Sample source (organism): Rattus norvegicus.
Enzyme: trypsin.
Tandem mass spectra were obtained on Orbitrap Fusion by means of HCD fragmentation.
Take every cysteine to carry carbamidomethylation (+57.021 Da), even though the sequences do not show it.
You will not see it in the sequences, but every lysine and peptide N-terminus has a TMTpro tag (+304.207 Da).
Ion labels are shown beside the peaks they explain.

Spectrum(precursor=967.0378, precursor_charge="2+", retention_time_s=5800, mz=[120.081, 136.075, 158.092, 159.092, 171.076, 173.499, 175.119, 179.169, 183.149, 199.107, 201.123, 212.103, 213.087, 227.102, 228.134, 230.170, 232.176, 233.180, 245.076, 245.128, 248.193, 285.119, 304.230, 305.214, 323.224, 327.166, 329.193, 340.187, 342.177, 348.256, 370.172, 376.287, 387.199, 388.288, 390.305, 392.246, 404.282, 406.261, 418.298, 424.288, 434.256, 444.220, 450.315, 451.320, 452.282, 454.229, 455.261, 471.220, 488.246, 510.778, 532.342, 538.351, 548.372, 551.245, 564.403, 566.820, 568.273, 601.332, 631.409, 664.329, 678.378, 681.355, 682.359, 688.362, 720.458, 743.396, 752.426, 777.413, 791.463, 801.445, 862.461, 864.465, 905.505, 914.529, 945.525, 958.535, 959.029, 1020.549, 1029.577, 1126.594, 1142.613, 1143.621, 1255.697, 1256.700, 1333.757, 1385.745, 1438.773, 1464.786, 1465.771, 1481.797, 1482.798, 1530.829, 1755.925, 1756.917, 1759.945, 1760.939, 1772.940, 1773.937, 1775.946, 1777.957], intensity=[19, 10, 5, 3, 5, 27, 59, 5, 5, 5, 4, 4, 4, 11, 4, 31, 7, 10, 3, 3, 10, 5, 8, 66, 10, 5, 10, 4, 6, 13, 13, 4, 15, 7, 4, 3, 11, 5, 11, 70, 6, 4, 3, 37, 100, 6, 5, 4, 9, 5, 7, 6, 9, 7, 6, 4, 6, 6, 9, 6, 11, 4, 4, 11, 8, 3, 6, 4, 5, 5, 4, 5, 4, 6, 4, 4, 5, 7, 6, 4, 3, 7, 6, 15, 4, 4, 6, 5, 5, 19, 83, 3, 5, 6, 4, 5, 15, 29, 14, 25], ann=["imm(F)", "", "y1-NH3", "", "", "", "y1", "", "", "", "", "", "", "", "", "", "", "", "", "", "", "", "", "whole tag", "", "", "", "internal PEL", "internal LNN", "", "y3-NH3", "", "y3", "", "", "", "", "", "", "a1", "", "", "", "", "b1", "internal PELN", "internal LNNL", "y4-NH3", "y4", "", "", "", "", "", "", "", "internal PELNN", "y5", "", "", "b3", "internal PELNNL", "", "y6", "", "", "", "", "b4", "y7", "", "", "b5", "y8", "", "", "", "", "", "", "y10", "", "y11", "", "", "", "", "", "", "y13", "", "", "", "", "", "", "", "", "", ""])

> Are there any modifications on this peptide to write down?
Negative.

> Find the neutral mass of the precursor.
That works out to 1932.061 Da: (m/z − 1.00728) × 2.

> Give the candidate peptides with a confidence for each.
FPELNNLLSITPDR 0.99